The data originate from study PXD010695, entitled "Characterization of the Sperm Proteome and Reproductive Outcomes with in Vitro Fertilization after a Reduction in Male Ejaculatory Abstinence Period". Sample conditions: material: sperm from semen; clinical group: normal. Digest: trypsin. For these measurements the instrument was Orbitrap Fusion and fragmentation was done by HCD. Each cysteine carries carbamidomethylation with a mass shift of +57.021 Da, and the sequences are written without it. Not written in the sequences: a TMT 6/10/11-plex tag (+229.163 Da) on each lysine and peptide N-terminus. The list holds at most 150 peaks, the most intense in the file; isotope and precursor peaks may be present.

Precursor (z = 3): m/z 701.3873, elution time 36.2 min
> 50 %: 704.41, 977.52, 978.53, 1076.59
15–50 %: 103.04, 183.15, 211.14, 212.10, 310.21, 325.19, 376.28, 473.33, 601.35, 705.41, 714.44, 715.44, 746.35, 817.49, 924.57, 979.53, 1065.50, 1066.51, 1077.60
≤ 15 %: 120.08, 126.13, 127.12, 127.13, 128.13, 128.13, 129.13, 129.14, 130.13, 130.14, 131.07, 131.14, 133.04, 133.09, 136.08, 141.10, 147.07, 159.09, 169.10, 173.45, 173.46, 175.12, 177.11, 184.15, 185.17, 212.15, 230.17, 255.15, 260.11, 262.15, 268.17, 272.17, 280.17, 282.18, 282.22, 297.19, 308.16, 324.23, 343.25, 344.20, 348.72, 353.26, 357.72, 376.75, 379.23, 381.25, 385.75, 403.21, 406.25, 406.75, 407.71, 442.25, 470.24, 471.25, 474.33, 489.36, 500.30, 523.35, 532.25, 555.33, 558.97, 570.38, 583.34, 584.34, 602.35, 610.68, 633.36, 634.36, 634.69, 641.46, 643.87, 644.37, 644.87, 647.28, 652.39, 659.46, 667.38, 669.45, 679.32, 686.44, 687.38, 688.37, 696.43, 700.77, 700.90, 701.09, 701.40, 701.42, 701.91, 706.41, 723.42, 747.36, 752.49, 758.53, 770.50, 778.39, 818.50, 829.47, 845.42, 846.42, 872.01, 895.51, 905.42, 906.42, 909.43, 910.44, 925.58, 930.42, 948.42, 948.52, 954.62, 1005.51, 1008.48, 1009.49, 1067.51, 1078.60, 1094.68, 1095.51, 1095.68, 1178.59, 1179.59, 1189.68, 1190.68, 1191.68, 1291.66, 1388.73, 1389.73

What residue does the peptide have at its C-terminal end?
R (arginine).

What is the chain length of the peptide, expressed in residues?
The peptide has 17 residues.

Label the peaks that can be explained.
* 175.12 = y1+ +R
* 272.17 = y2+ +P
* 403.21 = y3+ +M
* 532.25 = y4+ +E
* 647.28 = y5+ +D
* 746.35 = y6+ +V
* 845.42 = y7+ +V
* 1008.48 = y8+ +Y
* 1065.50 = y9+ +G
* 1178.59 = y10+ +L
* 1291.66 = y11+ +L
* 1388.73 = y12+ +P
* 500.30 = b3+ +AQA
* 601.35 = b4+ +T
* 714.44 = b5+ +I
* 924.57 = b7+ +PL
* 1094.68 = b9+ +LG
* 255.15 = y2-NH3+
* 583.34 = b4-H2O+
* 696.43 = b5-H2O+
* 686.44 = a5+
* 324.23 = internal-IPL
* 381.25 = internal-PLLG
* 136.08 = imm(Y)
* 230.17 = tag ion
* 126.13 = reporter
* 127.12 = reporter
* 127.13 = reporter
* 128.13 = reporter
* 128.13 = reporter
* 129.13 = reporter
* 129.14 = reporter
* 130.13 = reporter
* 130.14 = reporter
* 131.14 = reporter
* 584.34 = b4-H2O+ isotope
* 602.35 = b4+ isotope
* 715.44 = b5+ isotope
* 747.36 = y6+ isotope
* 846.42 = y7+ isotope
* 925.58 = b7+ isotope
* 1009.49 = y8+ isotope
* 1066.51 = y9+ isotope
* 1067.51 = y9+ 2nd isotope
* 1095.68 = b9+ isotope
* 1179.59 = y10+ isotope
* 1389.73 = y12+ isotope

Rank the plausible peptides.
AQATIPLLGYVVDEMPR
Match confidence: 0.99

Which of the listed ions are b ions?
b3, b4, b5, b7 and b9.

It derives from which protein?
FYVE, RhoGEF and PH domain-containing protein 4 (FGD4, Q96M96), residues 685 to 701.